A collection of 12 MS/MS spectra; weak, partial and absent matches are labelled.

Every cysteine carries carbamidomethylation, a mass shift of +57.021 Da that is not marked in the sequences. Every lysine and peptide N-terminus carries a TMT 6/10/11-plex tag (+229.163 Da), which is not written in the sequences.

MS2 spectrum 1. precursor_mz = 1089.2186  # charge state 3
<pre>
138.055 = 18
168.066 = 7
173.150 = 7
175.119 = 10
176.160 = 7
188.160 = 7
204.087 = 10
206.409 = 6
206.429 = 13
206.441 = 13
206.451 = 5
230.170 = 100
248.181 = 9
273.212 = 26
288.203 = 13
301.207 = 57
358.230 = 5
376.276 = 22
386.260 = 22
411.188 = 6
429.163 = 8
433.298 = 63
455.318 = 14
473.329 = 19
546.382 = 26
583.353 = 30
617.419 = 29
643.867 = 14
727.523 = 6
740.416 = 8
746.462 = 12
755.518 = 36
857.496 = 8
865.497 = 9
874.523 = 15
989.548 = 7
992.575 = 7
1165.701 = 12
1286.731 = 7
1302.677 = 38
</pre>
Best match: APKPPTDGSTS(+79.97)PTSTPSEDQEALGK
Conf.: likely
Close rivals: APKPPTDGS(+79.97)TSPTSTPSEDQEALGK [unlikely]; APKPPTDGST(+79.97)SPTSTPSEDQEALGK [unlikely]
Protein match: Lysine-specific demethylase 2B (KDM2B, Q8NHM5)
Peaks accounted for, assuming the first: cleaved tag 230.170, a1 273.212, b1 301.207, y1 376.276, internal PPTD 411.188, internal PSED 429.163, y2 433.298, internal PK 455.318, y3 546.382, b7++ 583.353, y4 617.419, a3 727.523, b11-H3PO4++ 740.416, y5 746.462, b3 755.518, y6-NH3 857.496, internal PKPPTD 865.497, y6 874.523, y7 989.548, b7 1165.701, y10 1302.677

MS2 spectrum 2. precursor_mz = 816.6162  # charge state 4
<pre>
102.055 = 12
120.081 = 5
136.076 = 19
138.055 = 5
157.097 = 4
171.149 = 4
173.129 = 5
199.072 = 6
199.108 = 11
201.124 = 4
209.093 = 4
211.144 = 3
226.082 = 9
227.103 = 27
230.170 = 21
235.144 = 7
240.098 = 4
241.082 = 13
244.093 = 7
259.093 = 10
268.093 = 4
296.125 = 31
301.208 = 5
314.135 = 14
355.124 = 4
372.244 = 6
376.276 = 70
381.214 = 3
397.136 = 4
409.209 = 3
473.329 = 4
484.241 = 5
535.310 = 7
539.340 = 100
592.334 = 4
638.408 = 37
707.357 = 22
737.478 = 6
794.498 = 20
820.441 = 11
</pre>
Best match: unknown

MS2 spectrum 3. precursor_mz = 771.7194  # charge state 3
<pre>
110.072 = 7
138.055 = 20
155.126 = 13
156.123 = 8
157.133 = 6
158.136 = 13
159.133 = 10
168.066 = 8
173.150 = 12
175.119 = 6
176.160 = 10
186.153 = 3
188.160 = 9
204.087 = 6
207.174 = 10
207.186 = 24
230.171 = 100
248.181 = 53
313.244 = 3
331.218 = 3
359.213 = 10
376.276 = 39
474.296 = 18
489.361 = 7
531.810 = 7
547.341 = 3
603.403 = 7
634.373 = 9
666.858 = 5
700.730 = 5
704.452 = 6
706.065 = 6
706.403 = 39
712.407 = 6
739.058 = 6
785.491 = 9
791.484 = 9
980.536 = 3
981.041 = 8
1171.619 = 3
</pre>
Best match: EKS(+79.97)S(+79.97)NSDRSTNLK
Conf.: possible
Close rivals: EKS(+79.97)SNS(+79.97)DRSTNLK [possible]
Protein match: Scaffold attachment factor B1 (SAFB, Q15424)
Peaks accounted for, assuming the first: cleaved tag 230.171, a1 331.218, b1 359.213, y1 376.276, y6++ 474.296, y2 489.361, y7++ 531.810, y3 603.403, y10-H3PO4++ 666.858, y4 704.452, parent-H3PO4+++ 739.058, b3-H3PO4 785.491, y5 791.484

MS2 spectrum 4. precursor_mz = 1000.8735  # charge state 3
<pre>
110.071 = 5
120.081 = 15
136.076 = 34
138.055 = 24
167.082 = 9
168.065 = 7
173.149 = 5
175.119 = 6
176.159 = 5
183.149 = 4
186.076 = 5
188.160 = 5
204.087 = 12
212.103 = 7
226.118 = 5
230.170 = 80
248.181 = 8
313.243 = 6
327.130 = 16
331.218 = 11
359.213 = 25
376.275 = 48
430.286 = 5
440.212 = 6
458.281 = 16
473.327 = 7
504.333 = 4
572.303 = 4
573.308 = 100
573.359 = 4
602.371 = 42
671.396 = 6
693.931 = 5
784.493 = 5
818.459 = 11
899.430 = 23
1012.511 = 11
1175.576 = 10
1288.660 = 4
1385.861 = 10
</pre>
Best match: EVDPNDLYIVEPLKFS(+79.97)PEK at M+1
Conf.: confident
Close rivals: none found
Modified residues: phosphorylation on S16; Backbone bonds with an ion: 9 of 18; Protein match: SUN domain-containing ossification factor (SUCO, Q9UBS9)
Peaks accounted for: immonium F 120.081, immonium Y 136.076, internal PN 212.103, cleaved tag 230.170, internal DPN 327.130, a1 331.218, b1 359.213, y1 376.275, a2 430.286, internal PNDL 440.212, b2 458.281, b3 573.308, y3 602.371, y4-H3PO4 671.396, y5-H3PO4 818.459, b6 899.430, b7 1012.511, b8 1175.576, b9 1288.660, y8-H3PO4 1385.861

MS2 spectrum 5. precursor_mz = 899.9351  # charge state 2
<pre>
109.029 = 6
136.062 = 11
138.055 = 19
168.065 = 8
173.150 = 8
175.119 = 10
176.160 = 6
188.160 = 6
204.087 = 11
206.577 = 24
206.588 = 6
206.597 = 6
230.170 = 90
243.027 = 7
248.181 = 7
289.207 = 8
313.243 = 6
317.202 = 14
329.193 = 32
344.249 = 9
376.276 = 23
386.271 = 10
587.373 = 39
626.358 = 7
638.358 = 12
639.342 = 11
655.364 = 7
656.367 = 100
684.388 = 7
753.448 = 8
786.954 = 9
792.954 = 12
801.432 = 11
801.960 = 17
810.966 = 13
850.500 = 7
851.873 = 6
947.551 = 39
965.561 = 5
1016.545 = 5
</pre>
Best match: RNSS(+79.97)PPPS(+79.97)PNK
Conf.: likely
Close rivals: RNS(+79.97)SPPPS(+79.97)PNK [unlikely]
Protein match: Plasma membrane calcium-transporting ATPase 1 (ATP2B1, P20020)
Peaks accounted for, assuming the first: cleaved tag 230.170, y1 376.276, b1 386.271, y3 587.373, b4-H3PO4 656.367, b5-H3PO4 753.448, b6-H3PO4 850.500, b7-H3PO4 947.551

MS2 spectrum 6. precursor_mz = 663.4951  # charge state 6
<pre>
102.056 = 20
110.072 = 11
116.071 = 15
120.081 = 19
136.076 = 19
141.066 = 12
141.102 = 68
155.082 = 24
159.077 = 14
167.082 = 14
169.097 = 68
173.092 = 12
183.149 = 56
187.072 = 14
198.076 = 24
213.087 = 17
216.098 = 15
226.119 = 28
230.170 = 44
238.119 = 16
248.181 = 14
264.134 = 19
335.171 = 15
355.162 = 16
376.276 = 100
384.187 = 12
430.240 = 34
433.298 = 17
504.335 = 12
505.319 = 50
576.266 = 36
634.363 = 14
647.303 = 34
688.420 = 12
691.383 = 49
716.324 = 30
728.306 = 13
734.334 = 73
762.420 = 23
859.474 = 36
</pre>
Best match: no peptide assigned

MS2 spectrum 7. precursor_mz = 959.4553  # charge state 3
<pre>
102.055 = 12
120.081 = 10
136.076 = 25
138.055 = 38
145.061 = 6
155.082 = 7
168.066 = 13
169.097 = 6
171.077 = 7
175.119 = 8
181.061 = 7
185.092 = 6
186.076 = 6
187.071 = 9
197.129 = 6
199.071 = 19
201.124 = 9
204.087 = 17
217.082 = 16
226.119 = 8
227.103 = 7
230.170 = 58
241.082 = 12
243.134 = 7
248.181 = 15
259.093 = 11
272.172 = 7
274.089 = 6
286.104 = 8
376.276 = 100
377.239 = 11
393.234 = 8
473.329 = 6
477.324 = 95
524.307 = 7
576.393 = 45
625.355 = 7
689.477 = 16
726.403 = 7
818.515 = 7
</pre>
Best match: unidentified

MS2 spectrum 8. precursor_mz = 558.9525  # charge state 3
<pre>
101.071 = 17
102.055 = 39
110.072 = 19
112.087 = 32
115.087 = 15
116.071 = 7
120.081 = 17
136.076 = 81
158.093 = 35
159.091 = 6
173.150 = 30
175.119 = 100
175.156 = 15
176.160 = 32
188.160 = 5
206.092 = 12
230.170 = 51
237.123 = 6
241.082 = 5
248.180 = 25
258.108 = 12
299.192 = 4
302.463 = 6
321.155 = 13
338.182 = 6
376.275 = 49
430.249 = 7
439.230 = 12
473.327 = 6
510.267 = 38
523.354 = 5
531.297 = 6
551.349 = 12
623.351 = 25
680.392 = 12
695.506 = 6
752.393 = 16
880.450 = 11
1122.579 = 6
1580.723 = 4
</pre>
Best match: S(+79.97)RLEQEIATYR
Conf.: confident
Close rivals: none found
Modified residues: phosphorylation on S1; Backbone bonds with an ion: 8 of 10; Protein match: Keratin, type I cytoskeletal 19 (KRT19, P08727)
Peaks accounted for: immonium Q 101.071, immonium E 102.055, immonium R-NH3 112.087, immonium Y 136.076, y1-NH3 158.093, y1 175.119, cleaved tag 230.170, internal EQ 258.108, y2-NH3 321.155, y2 338.182, y3 439.230, y4 510.267, y5 623.351, y6 752.393, y7 880.450, y9 1122.579

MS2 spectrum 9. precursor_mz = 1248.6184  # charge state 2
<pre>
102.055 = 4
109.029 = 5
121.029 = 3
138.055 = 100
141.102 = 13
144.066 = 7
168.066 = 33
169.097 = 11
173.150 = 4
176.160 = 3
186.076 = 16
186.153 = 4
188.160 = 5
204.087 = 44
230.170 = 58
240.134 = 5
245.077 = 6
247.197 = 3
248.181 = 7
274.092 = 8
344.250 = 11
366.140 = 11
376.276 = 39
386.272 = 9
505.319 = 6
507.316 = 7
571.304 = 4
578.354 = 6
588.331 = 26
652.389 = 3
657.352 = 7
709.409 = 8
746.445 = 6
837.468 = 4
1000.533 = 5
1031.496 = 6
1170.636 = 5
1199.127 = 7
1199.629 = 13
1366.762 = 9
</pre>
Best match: unassigned

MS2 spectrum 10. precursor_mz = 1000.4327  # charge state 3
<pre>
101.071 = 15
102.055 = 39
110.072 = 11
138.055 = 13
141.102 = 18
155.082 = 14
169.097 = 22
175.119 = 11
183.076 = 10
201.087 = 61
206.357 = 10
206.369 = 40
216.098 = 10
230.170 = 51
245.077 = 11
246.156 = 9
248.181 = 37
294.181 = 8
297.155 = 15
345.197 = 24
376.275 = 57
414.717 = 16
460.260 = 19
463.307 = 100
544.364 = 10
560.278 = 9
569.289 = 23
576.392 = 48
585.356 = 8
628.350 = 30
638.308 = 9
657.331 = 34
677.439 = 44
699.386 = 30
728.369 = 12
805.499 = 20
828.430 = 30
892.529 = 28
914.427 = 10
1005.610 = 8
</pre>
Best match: no peptide assigned

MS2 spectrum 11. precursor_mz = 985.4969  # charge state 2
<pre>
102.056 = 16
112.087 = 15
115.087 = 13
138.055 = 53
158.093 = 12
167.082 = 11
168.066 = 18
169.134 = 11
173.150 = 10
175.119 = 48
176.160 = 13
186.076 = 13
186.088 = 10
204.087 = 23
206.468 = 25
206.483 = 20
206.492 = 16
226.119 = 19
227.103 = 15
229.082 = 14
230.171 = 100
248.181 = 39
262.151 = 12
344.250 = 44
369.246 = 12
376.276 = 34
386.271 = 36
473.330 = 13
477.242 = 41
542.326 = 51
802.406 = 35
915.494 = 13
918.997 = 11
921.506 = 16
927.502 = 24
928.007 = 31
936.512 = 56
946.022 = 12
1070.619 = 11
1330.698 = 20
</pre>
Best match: none found

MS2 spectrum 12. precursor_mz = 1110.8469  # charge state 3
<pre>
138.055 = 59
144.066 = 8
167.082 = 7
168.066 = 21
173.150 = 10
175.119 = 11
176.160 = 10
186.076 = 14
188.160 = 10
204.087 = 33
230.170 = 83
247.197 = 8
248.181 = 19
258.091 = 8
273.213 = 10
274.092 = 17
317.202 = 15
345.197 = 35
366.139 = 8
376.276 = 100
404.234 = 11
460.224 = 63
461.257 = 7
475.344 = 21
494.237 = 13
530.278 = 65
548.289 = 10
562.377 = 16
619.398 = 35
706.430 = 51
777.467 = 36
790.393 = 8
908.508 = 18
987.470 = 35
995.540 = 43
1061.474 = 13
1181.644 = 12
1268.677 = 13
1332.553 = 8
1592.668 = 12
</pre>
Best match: none found

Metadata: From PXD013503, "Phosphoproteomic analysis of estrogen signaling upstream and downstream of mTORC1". The sample was taken from Homo sapiens. Measurements were performed with Q Exactive as the instrument.